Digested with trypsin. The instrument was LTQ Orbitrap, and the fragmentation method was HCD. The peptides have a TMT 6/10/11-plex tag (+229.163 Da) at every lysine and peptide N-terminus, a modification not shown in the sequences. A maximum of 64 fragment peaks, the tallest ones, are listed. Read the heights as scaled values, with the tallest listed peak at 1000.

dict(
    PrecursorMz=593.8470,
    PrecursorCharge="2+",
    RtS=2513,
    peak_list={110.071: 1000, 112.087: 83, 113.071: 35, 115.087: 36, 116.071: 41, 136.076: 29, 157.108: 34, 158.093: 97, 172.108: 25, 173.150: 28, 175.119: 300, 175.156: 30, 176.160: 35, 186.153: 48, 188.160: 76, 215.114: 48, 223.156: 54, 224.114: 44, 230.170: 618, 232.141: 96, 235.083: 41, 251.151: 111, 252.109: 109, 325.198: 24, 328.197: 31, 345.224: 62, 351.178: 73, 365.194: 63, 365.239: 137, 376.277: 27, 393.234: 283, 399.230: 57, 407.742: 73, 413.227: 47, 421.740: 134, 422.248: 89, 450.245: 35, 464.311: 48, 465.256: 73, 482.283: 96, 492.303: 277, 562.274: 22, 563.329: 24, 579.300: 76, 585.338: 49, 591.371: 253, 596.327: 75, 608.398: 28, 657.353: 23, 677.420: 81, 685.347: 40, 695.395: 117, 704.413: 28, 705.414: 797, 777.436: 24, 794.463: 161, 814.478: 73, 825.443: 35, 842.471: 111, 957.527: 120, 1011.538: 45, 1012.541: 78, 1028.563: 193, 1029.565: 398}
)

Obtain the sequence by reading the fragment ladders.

Taking the precursor at m/z 593.8470 with its charge of 2+, we get a neutral mass of 1185.679 Da.

y ions in order from the C-terminus, measured from water plus a proton (19.018):
y1 175.119: +156.101 = R
y2 232.141: +57.022 = G
y3 345.224: +113.083 = L/I
y4 482.283: +137.059 = H
y5 596.327: +114.044 = N
y6 695.395: +99.068 = V
y7 794.463: +99.068 = V
Step from the last y ion to MH+: 392.22 = Y with the terminal +229.16

b series, N-terminal end first, starting from the mass of a proton (1.007):
b1 393.234: +392.227 = Y with the terminal +229.16
b2 492.303: +99.069 = V
b3 591.371: +99.068 = V
b4 705.414: +114.043 = N
b5 842.471: +137.057 = H
Mass difference, last b ion to MH+ minus H2O: 326.21 = a gap, not read here

YVVNHLGR is the matched peptide, and its calculated mass is 1185.682 Da. The steps do not tell L from I, so the letters chosen there are not shown by the ladders.

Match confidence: 99%
Fragment matches:
mz,ion
110.07,immonium H
112.09,immonium R-NH3
136.08,immonium Y
157.11,y1-H2O
158.09,y1-NH3
175.12,y1
215.11,y2-NH3
223.16,internal HL-CO
224.11,internal NH-CO
230.17,intact tag
232.14,y2
251.15,internal HL
252.11,internal NH
328.20,y3-NH3
345.22,y3
351.18,internal VNH
365.19,internal NHL
365.24,a1
393.23,b1
413.23,b5-NH3^2
421.74,b5^2
450.25,internal VVNH
464.31,a2
465.26,y4-NH3
482.28,y4
492.30,b2
579.30,y5-NH3
585.34,p-NH3^2
591.37,b3
596.33,y5
677.42,a4
695.40,y6
705.41,b4
777.44,y7-NH3
794.46,y7
814.48,a5
825.44,b5-NH3
842.47,b5